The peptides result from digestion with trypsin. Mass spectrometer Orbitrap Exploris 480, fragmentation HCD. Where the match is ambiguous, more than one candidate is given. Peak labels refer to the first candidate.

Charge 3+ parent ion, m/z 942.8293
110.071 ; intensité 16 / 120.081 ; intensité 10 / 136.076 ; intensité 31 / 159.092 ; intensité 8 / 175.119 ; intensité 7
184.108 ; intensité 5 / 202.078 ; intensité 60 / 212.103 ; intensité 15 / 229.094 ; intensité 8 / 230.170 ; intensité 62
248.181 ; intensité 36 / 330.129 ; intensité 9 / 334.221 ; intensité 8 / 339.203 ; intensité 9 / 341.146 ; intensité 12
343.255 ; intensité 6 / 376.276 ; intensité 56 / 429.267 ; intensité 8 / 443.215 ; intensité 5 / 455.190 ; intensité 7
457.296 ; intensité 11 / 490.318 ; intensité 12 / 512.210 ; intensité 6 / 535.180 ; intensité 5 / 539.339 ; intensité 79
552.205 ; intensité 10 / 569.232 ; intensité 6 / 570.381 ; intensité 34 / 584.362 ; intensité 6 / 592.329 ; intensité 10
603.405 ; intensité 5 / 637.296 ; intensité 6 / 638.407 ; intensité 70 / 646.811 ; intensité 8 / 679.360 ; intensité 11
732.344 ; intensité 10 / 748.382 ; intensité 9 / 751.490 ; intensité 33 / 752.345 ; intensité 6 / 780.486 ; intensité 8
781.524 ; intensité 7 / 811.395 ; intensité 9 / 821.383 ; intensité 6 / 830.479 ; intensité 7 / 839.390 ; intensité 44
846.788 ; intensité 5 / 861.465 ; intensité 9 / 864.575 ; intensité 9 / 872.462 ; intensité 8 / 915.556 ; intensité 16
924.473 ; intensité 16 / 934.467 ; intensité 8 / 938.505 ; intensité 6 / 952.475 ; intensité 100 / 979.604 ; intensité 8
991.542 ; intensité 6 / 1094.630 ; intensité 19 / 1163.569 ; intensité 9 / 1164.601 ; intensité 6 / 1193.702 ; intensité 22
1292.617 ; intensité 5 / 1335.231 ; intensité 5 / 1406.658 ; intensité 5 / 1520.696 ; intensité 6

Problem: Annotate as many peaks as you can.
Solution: 376.276 y1, 539.339 y2, 638.407 y3, 751.490 y4, 864.575 y5, 979.604 y6, 1094.630 y7, 1193.702 y8, 429.267 b2, 592.329 b3, 679.360 b4, 839.390 b5, 952.475 b6, 1163.569 b8, 1292.617 b9, 1406.658 b10, 1520.696 b12, 821.383 b5-H2O, 934.467 b6-H2O, 811.395 a5, 184.108 int. PN-CO, 212.103 int. PN, 229.094 int. NGG, 330.129 int. VDD, 341.146 int. PNE, 443.215 int. IVDD, 455.190 int. PNEN, 512.210 int. PNENG, 569.232 int. PNENGG, 136.076 immonium Y, 230.170 intact tag

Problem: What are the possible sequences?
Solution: [TMT6plex]-AQYSC[Carbamidomethyl]LPNENGGIVDDLIVYK[TMT6plex]
Match confidence: confident